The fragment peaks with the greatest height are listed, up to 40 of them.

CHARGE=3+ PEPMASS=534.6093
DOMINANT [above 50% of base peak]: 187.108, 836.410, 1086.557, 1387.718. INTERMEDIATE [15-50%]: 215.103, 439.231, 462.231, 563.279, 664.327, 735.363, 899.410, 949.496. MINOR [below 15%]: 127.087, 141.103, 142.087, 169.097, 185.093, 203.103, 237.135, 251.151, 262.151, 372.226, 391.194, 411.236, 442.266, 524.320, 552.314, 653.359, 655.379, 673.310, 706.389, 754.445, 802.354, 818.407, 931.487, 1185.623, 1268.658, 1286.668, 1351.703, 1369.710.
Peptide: DVTTVHLTATTAESR
Chance of being right: 0.99
Mods: none; Calculated monoisotopic mass: 1600.8057 Da; Error: +0.3 ppm; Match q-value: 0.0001; Taxon: Trichoplusia ni
Labelled peaks: 185.09 is internal TT-H2O, 187.11 is a2, 203.10 is internal TT, 215.10 is b2, 237.14 is internal VH, 251.15 is internal HL, 262.15 is y2, 391.19 is y3, 439.23 is internal TTVH, 462.23 is y4, 563.28 is y5, 664.33 is y6, 735.36 is y7, 818.41 is y8-H2O, 836.41 is y8, 931.49 is y9-H2O, 949.50 is y9, 1086.56 is y10, 1185.62 is y11, 1268.66 is y12-H2O, 1286.67 is y12, 1369.71 is y13-H2O, 1387.72 is y13

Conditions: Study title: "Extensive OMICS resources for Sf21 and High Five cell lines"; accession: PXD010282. Species in the dataset: Spodoptera frugiperda and Trichoplusia ni. Digestion protease: trypsin. Charge deconvolution was applied to those fragments whose charge was readable.